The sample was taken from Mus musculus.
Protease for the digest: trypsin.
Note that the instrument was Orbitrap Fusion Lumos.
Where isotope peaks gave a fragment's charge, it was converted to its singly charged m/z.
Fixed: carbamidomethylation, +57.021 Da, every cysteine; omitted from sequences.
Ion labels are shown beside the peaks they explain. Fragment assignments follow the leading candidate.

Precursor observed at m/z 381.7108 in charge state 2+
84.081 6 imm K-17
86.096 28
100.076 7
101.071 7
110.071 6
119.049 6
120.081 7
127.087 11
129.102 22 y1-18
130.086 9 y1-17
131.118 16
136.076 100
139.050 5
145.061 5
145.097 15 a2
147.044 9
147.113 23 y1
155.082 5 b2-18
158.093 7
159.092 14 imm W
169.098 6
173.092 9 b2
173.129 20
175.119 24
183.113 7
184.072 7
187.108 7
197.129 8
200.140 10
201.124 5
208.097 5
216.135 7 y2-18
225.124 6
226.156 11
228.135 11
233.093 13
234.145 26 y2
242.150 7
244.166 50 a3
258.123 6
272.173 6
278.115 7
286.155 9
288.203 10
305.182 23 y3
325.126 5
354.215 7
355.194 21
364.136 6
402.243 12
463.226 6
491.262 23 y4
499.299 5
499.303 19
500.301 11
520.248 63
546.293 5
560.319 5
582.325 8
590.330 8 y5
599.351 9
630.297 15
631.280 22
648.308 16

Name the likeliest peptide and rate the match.
ATVWASK (0.99)

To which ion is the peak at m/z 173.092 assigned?
Identity of m/z 173.092: b2 - the first 2 residues (AT), charge 1+.

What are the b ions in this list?
b2.

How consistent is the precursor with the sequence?
By calculation the m/z is 381.7109, which means an error of -0.2 ppm.